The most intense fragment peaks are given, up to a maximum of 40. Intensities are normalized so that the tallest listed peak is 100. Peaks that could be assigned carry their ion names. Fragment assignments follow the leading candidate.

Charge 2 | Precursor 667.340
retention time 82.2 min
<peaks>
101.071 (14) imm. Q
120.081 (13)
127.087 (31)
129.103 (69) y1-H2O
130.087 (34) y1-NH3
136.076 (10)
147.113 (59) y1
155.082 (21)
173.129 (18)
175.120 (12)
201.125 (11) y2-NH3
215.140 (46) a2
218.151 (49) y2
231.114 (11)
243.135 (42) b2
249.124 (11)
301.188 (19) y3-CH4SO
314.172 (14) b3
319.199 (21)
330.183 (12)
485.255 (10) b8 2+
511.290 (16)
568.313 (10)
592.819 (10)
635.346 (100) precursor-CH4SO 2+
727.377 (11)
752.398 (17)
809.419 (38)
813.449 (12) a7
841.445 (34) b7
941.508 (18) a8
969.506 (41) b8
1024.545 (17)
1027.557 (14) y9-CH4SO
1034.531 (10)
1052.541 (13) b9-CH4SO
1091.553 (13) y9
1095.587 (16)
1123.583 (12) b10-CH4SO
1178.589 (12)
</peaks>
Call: LEALREEQM(+15.99)AK [very strong]
PTMs: oxidation on M9; Monoisotopic mass: 1332.6708 Da; Share of listed intensity explained: 66%; Backbone bonds with an ion: 6 of 10; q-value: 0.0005; Neutral mass: 1332.665 Da

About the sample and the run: Experimental condition: organism: human gut metagenome; material: feces; clinical group: healthy. Proteins were subjected to digestion with trypsin. Note that the data were acquired on orbitrap with HCD fragmentation.